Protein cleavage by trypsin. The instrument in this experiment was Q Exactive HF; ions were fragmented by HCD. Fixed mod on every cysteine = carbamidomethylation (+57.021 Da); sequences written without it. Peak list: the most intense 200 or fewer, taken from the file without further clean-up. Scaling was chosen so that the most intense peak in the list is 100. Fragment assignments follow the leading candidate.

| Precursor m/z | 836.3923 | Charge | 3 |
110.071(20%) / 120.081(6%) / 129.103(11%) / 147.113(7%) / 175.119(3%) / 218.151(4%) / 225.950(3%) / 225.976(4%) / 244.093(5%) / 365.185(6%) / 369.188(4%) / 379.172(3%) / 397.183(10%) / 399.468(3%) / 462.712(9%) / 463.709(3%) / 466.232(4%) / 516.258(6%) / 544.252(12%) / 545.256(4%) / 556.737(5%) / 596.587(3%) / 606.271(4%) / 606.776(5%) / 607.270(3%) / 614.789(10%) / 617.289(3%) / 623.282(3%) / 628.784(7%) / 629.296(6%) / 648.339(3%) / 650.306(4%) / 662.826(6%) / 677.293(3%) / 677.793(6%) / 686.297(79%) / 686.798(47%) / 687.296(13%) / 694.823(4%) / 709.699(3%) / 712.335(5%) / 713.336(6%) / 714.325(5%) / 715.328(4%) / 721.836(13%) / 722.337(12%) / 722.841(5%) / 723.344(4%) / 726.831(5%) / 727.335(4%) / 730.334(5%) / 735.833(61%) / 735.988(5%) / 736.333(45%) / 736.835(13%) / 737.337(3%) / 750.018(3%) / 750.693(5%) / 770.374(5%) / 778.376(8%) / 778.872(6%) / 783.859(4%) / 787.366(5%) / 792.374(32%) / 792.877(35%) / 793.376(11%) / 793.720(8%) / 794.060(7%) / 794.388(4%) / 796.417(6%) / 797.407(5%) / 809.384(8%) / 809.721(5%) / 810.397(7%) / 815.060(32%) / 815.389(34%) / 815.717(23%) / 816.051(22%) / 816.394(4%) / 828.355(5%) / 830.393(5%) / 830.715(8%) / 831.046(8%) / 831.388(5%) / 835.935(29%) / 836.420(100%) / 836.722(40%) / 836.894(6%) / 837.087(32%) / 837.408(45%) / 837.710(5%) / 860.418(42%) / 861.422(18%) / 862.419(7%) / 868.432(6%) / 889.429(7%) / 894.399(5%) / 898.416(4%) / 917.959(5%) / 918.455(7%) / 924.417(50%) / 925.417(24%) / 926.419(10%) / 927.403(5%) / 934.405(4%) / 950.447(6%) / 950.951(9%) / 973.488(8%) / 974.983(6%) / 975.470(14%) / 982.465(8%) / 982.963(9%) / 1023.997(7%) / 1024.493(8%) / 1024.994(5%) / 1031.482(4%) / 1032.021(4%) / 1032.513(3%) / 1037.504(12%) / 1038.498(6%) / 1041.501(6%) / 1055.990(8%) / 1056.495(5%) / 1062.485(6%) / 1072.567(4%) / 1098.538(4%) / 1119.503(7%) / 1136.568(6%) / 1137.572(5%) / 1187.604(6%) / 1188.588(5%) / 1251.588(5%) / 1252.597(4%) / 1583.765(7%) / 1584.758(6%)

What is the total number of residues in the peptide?
22 residues in total.

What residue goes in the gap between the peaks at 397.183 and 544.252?
The residue matching the gap of 147.069 is phenylalanine (F), residue mass 147.068.

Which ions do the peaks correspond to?
147.113 -> y1 +K; 218.151 -> y2 +A; 365.185 -> y3 +M(+15.99); 466.232 -> y4 +T; 712.335 -> y6 +M(+15.99)V; 924.417 -> y8 +PD; 462.712 -> y8++; 1037.504 -> y9 +I; 1136.568 -> y10 +V; 1251.588 -> y11 +D; 694.823 -> y12++ +H; 889.429 -> y16++; 982.465 -> y17++ +W; 1055.990 -> y18++ +F; 750.018 -> y19+++ +H; 397.183 -> b4; 544.252 -> b5 +F; 730.334 -> b6 +W; 1062.485 -> b9 +GFQ; 1119.503 -> b10 +G; 628.784 -> b11++ +H; 686.297 -> b12++ +D; 735.833 -> b13++ +V; 792.374 -> b14++ +I; 898.416 -> b16++ +PD; 129.103 -> y1-H2O; 648.339 -> y6-CH4SO; 860.418 -> y8-CH4SO; 1072.567 -> y10-CH4SO; 1187.604 -> y11-CH4SO; 617.289 -> y11-H2O++; 778.376 -> y14-H2O++; 1023.997 -> y18-CH4SO++; 379.172 -> b4-H2O; 677.293 -> b12-H2O++; 677.793 -> b12-NH3++; 726.831 -> b13-H2O++; 783.859 -> b14-NH3++; 369.188 -> a4; 516.258 -> a5; 815.060 -> precursor-CH4SO+++; 830.393 -> precursor-H2O+++; 830.715 -> precursor-NH3+++; 110.071 -> imm. H; 120.081 -> imm. F; 545.256 -> b5 isotope; 686.798 -> b12++ isotope; 687.296 -> b12++ 2nd isotope; 727.335 -> b13-H2O++ isotope; 736.333 -> b13++ isotope; 736.835 -> b13++ 2nd isotope; 737.337 -> b13++ 3rd isotope; 778.872 -> y14-H2O++ isotope; 792.877 -> b14++ isotope; 793.376 -> b14++ 2nd isotope; 815.389 -> precursor-CH4SO+++ isotope; 815.717 -> precursor-CH4SO+++ 2nd isotope; 816.051 -> precursor-CH4SO+++ 3rd isotope; 831.046 -> precursor-NH3+++ isotope; 861.422 -> y8-CH4SO isotope; 862.419 -> y8-CH4SO 2nd isotope; 925.417 -> y8 isotope; 926.419 -> y8 2nd isotope; 982.963 -> y17++ isotope; 1024.493 -> y18-CH4SO++ isotope; 1024.994 -> y18-CH4SO++ 2nd isotope; 1038.498 -> y9 isotope; 1056.495 -> y18++ isotope; 1137.572 -> y10 isotope; 1252.597 -> y11 isotope

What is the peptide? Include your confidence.
TGTHFWGFQGHDVIPDM(+15.99)VTM(+15.99)AK
Est. probability: 99%